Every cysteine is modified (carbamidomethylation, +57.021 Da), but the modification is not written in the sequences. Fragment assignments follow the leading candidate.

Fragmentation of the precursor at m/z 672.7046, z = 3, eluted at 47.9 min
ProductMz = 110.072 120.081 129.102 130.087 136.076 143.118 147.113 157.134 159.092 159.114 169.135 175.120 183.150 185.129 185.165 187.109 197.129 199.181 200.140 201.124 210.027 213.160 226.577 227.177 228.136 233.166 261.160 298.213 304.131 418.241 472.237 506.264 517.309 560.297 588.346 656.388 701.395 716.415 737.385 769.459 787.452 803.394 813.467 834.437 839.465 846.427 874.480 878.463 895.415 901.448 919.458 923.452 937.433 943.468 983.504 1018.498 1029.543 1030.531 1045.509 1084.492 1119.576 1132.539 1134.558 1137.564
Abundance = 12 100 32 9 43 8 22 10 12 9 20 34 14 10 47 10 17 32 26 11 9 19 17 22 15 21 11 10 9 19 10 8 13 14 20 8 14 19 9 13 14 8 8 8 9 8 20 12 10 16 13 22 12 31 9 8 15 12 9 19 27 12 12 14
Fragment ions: {"imm F": 120.081, "y1": 175.120, "int(AVG)": 228.136, "y4": 418.241, "b9-H2O++": 506.264, "y5": 517.309, "y6": 588.346, "y7": 716.415, "y8": 787.452, "b7": 813.467, "y9": 874.480, "b9": 1029.543}
Rank 1: LRPGFIESELSAQAVGSVR
ID confidence: 99%
Alternatives: none
Precursor error: +5.9 ppm
Share of listed intensity explained: 26%
Bond coverage: 9 of 18
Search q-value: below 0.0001
Neutral mass: 2015.092 Da

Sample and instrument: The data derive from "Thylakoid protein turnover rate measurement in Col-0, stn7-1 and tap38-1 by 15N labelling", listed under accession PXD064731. Sample origin: Arabidopsis thaliana. Thylakoid proteins reduced (TCEP), alkylated (iodoacetamide), trypsin in-solution digest, C18 desalting; nano-LC (Ultimate 3000, PepMap C18) on Orbitrap Exploris 240 with a long acetonitrile gradient; 15N metabolic labelling for turnover. Enzyme: trypsin. Spectra were recorded on Orbitrap Exploris 240 using HCD fragmentation.